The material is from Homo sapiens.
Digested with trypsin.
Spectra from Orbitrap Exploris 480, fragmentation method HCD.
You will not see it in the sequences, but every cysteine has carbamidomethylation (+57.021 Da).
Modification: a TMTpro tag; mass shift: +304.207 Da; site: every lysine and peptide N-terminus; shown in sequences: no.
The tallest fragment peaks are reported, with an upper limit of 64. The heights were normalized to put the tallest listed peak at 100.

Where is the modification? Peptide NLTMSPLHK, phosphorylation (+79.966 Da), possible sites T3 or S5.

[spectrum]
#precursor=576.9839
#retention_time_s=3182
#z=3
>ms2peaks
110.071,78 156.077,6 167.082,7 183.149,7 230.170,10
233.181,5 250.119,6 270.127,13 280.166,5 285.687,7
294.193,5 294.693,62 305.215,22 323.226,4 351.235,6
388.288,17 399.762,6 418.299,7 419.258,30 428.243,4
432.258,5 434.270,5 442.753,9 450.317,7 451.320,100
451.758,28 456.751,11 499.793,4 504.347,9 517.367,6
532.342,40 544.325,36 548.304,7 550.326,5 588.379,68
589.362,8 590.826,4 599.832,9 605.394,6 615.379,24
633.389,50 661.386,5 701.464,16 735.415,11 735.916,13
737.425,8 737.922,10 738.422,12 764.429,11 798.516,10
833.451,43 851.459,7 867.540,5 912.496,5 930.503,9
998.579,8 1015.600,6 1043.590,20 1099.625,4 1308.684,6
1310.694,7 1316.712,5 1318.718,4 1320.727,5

Looking at b_3 at 633.389 and b_4 at 764.429, the match is with S5, not with T3. Assigned site S5: NLTMS(+79.97)PLHK.

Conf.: confident, 99%
Fragment matches: imm(H) at 110.071, y_2(2+) at 294.693, intact tag at 305.215, y_3(2+) at 351.235, y_4(2+) at 399.762, b_1 at 419.258, y_5-H3PO4(2+) at 434.270, y_1 at 451.320, y_6-H3PO4(2+) at 499.793, a_2 at 504.347, b_2 at 532.342, prec-H3PO4(3+) at 544.325, y_2 at 588.379, b_8-H3PO4(2+) at 590.826, a_3 at 605.394, b_3-H2O at 615.379, b_3 at 633.389, y_3 at 701.464, b_4 at 764.429, y_4 at 798.516, b_5-H3PO4 at 833.451, y_5-H3PO4 at 867.540, b_6-H3PO4 at 930.503, y_6-H3PO4 at 998.579, b_7-H3PO4 at 1043.590, y_7-H3PO4 at 1099.625, y_8 at 1310.694